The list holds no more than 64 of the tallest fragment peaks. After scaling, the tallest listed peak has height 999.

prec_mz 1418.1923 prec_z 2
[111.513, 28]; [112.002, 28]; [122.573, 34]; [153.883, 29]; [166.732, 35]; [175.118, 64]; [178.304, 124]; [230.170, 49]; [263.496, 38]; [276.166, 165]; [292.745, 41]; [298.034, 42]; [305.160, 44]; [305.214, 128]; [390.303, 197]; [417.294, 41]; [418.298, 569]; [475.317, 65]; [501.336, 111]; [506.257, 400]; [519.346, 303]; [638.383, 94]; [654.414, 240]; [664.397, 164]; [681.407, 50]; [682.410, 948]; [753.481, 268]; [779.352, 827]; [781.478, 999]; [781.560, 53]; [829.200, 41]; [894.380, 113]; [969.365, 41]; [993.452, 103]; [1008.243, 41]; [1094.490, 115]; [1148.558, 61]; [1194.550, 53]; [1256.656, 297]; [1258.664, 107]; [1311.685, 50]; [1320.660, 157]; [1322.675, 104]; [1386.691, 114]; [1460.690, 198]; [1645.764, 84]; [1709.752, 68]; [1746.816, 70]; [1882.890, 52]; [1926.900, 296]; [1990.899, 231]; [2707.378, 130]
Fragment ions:
175.118: y1
276.166: y2
305.214: whole tag
390.303: a1
418.298: b1
501.336: b2-H2O
506.257: y4
519.346: b2
654.414: a3
664.397: b3-H2O
682.410: b3
753.481: a4
779.352: y7
781.478: b4
894.380: y8
993.452: y9
1094.490: y10
1311.685: b10
1460.690: y14-CH4SO
1645.764: y17-CH4SO
1709.752: y17
1746.816: y18-CH4SO
1990.899: y20-CH4SO
Suggested sequence: [+304.2071]-ITYVPM[+15.9949]TGGAPSM[+15.9949]VTVDGTDTETR
Confidence in the match: confident, 99%
Formula: C113[13C]7H196N28[15N]2O44S2
Precursor mass error: +2.2 ppm
Matched intensity: 74%
Backbone bonds with an ion: 13 of 23
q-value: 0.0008
From protein: Tenascin (Tnc, Q80YX1)
Residues: 1651-1674
Precursor neutral mass: 2834.370 Da

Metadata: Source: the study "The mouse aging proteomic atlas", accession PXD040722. The biological source of the sample is Mus musculus. Conditions of this sample: strain: C57BL/6J; genotype: wild type; mixed in run: ages 6, 15, 24 and 30 months. Proteins were digested with trypsin. These spectra were measured on Orbitrap Fusion Lumos.